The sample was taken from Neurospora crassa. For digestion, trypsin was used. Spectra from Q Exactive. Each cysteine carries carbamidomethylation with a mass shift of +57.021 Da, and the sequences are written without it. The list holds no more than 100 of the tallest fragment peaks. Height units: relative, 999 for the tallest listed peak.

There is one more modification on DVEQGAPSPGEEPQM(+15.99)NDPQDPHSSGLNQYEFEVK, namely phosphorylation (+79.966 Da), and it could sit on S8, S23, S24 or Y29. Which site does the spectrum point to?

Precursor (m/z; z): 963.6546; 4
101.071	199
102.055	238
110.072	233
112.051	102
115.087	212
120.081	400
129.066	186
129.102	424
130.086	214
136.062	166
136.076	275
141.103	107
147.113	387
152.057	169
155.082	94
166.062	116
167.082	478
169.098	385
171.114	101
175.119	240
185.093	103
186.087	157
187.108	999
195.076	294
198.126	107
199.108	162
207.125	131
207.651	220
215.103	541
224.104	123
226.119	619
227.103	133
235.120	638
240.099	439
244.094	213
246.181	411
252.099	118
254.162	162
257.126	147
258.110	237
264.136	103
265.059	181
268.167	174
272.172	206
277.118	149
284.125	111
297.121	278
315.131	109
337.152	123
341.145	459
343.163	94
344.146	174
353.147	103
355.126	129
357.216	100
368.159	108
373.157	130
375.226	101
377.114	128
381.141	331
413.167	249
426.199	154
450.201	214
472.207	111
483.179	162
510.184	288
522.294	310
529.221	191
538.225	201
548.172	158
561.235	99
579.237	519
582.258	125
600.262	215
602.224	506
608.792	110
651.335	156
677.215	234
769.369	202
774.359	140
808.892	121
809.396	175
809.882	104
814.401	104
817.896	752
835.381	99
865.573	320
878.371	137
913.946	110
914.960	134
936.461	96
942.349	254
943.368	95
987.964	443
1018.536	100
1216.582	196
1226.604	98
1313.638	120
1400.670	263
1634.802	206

Site = S8; peptide = DVEQGAPS(+79.97)PGEEPQM(+15.99)NDPQDPHSSGLNQYEFEVK. S8, not S23, is consistent with y_14^2 at 817.896, y_17^2 at 987.964 and y_12 at 1400.670. Supporting ion data: y_14^2 at 817.896, y_17^2 at 987.964 and y_12 at 1400.670. Fit: S8, not S24. Placement on S8 fits y_14^2 at 817.896, y_17^2 at 987.964 and y_12 at 1400.670; placement on Y29 does not.

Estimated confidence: high
Fragment assignments: y_1 = 147.113 | y_2 = 246.181 | y_3 = 375.226 | y_4 = 522.294 | y_5 = 651.335 | y_6 = 814.401 | y_10 = 1226.604 | y_11 = 1313.638 | y_12 = 1400.670 | y_13^2 = 769.369 | y_14^2 = 817.896 | y_17^2 = 987.964 | b_2 = 215.103 | b_3 = 344.146 | b_4 = 472.207 | b_5 = 529.221 | b_6 = 600.262 | y_1-H2O = 129.102 | y_1-NH3 = 130.086 | y_3-H2O = 357.216 | y_14-H2O^2 = 808.892 | b_6-H2O = 582.258 | a_2 = 187.108 | int. GAP = 226.119 | int. QGA = 257.126 | int. PGE = 284.125 | int. EQG-H2O = 297.121 | int. EQG = 315.131 | int. DPQ = 341.145 | int. PQM(+15.99) = 373.157 | int. M(+15.99)ND = 377.114 | int. PGEE = 413.167 | int. PS(+79.97)PGE = 548.172 | int. PQM(+15.99)ND = 602.224 | int. PS(+79.97)PGEE = 677.215 | immonium Q = 101.071 | immonium E = 102.055 | immonium H = 110.072 | immonium F = 120.081 | immonium Y = 136.076 | y_14-H2O^2 iso1 = 809.396